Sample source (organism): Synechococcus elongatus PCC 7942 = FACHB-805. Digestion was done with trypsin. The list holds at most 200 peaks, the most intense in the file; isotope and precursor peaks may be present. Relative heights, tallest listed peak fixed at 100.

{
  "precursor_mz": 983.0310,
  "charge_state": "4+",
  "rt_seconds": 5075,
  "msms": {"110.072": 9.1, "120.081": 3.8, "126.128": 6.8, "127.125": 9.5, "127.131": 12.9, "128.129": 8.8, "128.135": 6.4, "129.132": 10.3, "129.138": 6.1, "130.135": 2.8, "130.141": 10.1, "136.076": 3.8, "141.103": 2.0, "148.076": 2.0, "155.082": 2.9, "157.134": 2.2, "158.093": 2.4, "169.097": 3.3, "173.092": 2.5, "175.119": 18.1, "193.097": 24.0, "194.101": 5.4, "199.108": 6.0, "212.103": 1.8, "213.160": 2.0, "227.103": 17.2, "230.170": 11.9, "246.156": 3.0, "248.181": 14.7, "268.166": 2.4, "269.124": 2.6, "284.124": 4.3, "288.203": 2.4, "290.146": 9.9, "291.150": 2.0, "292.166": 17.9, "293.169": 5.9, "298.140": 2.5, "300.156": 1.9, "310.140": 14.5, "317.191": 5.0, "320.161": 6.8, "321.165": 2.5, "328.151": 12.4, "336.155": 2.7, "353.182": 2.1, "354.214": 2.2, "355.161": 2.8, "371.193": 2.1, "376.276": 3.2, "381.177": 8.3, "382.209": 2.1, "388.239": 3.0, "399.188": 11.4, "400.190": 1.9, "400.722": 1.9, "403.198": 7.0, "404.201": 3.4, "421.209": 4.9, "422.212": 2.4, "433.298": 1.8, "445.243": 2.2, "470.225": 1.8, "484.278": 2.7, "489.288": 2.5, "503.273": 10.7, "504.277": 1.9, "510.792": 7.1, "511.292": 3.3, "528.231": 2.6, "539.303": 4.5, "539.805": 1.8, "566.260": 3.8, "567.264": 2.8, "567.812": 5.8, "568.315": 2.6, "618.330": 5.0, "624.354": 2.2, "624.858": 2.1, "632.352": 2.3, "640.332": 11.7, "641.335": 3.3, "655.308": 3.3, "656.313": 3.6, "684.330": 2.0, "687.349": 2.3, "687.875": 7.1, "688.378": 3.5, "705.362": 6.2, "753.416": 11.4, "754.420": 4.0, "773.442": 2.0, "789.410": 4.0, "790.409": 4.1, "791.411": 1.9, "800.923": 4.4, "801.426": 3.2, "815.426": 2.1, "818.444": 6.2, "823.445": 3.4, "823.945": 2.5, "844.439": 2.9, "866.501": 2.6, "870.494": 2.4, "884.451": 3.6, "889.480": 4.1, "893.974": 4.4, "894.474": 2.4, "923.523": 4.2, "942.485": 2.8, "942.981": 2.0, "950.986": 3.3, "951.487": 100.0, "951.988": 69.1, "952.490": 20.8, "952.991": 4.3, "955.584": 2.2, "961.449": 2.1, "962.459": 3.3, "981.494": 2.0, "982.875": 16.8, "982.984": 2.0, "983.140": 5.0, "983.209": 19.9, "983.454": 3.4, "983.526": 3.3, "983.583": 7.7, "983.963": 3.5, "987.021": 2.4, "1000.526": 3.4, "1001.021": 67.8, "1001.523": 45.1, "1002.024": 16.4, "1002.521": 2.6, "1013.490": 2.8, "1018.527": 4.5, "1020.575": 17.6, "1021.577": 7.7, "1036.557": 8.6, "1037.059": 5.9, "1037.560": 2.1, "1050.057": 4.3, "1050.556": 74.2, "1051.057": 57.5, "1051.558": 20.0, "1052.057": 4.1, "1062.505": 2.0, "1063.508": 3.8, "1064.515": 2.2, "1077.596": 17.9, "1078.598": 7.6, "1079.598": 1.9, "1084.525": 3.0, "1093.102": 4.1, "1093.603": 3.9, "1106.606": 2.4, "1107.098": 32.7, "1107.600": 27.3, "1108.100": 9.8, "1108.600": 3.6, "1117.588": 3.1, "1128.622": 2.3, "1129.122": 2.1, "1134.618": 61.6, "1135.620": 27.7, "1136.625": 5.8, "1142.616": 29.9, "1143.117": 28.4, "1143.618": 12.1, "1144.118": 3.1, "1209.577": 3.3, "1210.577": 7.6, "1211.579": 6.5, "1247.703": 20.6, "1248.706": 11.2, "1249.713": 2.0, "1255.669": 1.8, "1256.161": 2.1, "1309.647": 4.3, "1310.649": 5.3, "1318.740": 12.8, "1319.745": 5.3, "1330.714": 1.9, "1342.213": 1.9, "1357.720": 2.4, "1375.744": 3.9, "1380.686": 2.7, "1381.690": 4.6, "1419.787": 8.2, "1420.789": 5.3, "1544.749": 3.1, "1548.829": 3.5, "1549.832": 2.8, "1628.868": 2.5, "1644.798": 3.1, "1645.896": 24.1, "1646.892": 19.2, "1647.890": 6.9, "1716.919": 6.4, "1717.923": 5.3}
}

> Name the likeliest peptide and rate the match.
* [TMT6plex]-SATESIAESIRPESVDVVIAPETAIGGPGILHWAAR, secure

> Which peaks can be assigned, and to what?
[(110.072, "immonium H"), (126.128, "reporter ion"), (127.125, "reporter ion"), (127.131, "reporter ion"), (128.129, "reporter ion"), (128.135, "reporter ion"), (129.132, "reporter ion"), (129.138, "reporter ion"), (130.135, "reporter ion"), (130.141, "reporter ion"), (141.103, "internal AP-CO"), (155.082, "internal GP"), (158.093, "y1-NH3"), (169.097, "internal AP"), (173.092, "internal AT"), (175.119, "y1"), (199.108, "internal PE-CO"), (212.103, "internal GGP"), (213.160, "internal VI"), (227.103, "internal PE"), (230.170, "whole tag"), (246.156, "y2"), (268.166, "internal PGI"), (269.124, "internal GGPG"), (298.140, "internal APE"), (310.140, "internal PET-H2O"), (317.191, "y3"), (328.151, "internal PET"), (388.239, "b2"), (399.188, "internal APET"), (400.190, "internal APET iso1"), (489.288, "b3"), (503.273, "y4"), (504.277, "y4 iso1"), (510.792, "y9^2"), (511.292, "y9^2 iso1"), (528.231, "internal PESVD"), (539.303, "y10^2"), (539.805, "y10^2 iso1"), (567.812, "y11^2"), (568.315, "y11^2 iso1"), (618.330, "b4"), (624.354, "y12^2"), (624.858, "y12^2 iso1"), (640.332, "y5"), (641.335, "y5 iso1"), (687.349, "b5-H2O"), (687.875, "b11^2"), (688.378, "b11^2 iso1"), (705.362, "b5"), (753.416, "y6"), (754.420, "y6 iso1"), (800.923, "b13^2"), (801.426, "b13^2 iso1"), (818.444, "b6"), (823.445, "y16^2"), (823.945, "y16^2 iso1"), (844.439, "b14^2"), (866.501, "y7"), (889.480, "b7"), (893.974, "b15^2"), (894.474, "b15^2 iso1"), (923.523, "y8"), (942.485, "b16-H2O^2"), (942.981, "b16-H2O^2 iso1"), (951.487, "b16^2"), (951.988, "b16^2 iso1"), (952.490, "b16^2 iso2"), (952.991, "b16^2 iso3"), (1001.021, "b17^2"), (1001.523, "b17^2 iso1"), (1002.024, "b17^2 iso2"), (1002.521, "b17^2 iso3"), (1018.527, "b8"), (1020.575, "y9"), (1021.577, "y9 iso1"), (1050.556, "b18^2"), (1051.057, "b18^2 iso1"), (1051.558, "b18^2 iso2"), (1052.057, "b18^2 iso3"), (1077.596, "y10"), (1078.598, "y10 iso1"), (1079.598, "y10 iso2"), (1107.098, "b19^2"), (1107.600, "b19^2 iso1"), (1108.100, "b19^2 iso2"), (1108.600, "b19^2 iso3"), (1117.588, "y11-NH3"), (1134.618, "y11"), (1135.620, "y11 iso1"), (1136.625, "y11 iso2"), (1142.616, "b20^2"), (1143.117, "b20^2 iso1"), (1143.618, "b20^2 iso2"), (1144.118, "b20^2 iso3"), (1247.703, "y12"), (1248.706, "y12 iso1"), (1249.713, "y12 iso2"), (1255.669, "b22^2"), (1256.161, "b22^2 iso1"), (1318.740, "y13"), (1319.745, "y13 iso1"), (1357.720, "b11-NH3"), (1419.787, "y14"), (1420.789, "y14 iso1"), (1548.829, "y15"), (1549.832, "y15 iso1"), (1628.868, "y16-NH3"), (1645.896, "y16"), (1646.892, "y16 iso1"), (1647.890, "y16 iso2"), (1716.919, "y17"), (1717.923, "y17 iso1")]

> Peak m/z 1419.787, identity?
The ion observed at m/z 1419.787 is y14. It represents the last 14 residues (TAIGGPGILHWAAR), charge 1+.

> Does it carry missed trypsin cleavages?
None were missed.

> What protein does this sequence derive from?
Uncharacterized lipoprotein syc1174_c (syc1174_c, P08452, Synechococcus sp.), residues 254 to 289.